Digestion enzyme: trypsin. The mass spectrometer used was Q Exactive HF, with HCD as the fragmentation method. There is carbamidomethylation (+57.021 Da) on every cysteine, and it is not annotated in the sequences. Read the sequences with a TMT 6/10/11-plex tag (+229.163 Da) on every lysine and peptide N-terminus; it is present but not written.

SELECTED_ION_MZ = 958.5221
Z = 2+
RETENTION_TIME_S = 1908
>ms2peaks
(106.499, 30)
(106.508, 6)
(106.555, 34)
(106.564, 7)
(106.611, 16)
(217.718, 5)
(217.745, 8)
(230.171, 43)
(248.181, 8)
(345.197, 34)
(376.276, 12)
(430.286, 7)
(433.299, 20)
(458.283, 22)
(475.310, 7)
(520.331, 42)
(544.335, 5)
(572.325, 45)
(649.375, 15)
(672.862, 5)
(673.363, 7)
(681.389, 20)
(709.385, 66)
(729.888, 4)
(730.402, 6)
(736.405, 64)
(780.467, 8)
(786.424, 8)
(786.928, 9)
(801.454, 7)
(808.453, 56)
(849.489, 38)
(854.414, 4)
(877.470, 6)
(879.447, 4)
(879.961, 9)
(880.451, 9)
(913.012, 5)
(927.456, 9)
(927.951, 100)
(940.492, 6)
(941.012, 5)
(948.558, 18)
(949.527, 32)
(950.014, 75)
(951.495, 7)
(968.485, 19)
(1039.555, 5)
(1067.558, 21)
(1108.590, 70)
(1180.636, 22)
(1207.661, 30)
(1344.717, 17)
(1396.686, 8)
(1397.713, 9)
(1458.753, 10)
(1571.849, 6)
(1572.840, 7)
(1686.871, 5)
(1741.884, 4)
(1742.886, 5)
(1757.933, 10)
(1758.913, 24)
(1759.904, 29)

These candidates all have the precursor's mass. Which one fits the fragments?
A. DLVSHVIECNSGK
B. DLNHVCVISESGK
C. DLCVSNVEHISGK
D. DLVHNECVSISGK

B

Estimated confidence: 99%
Peak identities: {"376.276": "y1+", "433.299": "y2+", "520.331": "y3+", "649.375": "y4+", "736.405": "y5+", "849.489": "y6+", "948.558": "y7+", "1108.590": "y8+", "1207.661": "y9+", "1344.717": "y10+", "672.862": "y10++", "1458.753": "y11+", "729.888": "y11++", "1571.849": "y12+", "786.424": "y12++", "345.197": "b1+", "458.283": "b2+", "572.325": "b3+", "709.385": "b4+", "808.453": "b5+", "968.485": "b6+", "1067.558": "b7+", "1180.636": "b8+", "430.286": "a2+", "544.335": "a3+", "681.389": "a4+", "940.492": "a6+", "1039.555": "a7+", "950.014": "prec-NH3++", "230.171": "whole tag", "673.363": "y10++ isotope", "786.928": "y12++ isotope", "1572.840": "y12+ isotope"}